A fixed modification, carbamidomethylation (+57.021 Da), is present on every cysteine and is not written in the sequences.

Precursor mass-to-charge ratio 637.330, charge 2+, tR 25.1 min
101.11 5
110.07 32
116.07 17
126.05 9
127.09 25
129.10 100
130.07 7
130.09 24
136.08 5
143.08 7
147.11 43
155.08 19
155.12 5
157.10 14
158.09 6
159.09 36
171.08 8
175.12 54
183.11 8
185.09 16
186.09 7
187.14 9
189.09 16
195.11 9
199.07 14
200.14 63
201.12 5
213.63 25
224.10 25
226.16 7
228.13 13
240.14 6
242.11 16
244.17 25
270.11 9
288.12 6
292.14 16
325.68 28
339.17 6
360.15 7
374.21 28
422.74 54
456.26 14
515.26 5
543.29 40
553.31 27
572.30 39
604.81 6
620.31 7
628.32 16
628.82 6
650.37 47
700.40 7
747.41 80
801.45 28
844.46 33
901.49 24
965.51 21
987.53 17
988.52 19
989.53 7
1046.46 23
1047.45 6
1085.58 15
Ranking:
  STPSGPPPPPPSR	confident
Molecular formula: C56H88N16O18
Calculated mass: 1272.6463 Da
Matched intensity: 43%
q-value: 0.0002
Source protein: Neural Wiskott-Aldrich syndrome protein (DPMN_016775, A0A9D4S7H5)
Precursor neutral mass: 1272.645 Da
Order not fixed by the main ion series: S1-T2, P10-S12
Fragment ions: {"158.09": "y1-NH3+", "171.08": "b2-H2O+", "175.12": "y1+", "189.09": "b2+", "224.10": "int(PSG-H2O)", "242.11": "int(PSG)", "325.68": "y6++", "339.17": "int(PSGP)", "374.21": "y7++", "422.74": "y8++", "456.26": "y4+", "543.29": "y11++", "553.31": "y5+", "628.32": "parent-H2O++", "628.82": "parent-NH3++", "650.37": "y6+", "747.41": "y7+", "844.46": "y8+", "901.49": "y9+", "988.52": "y10+", "1085.58": "y11+"}

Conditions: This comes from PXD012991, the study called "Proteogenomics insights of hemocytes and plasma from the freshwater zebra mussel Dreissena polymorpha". The sample under study is from Dreissena polymorpha. Digestion of the proteins employed trypsin. Instrument of acquisition: Q Exactive.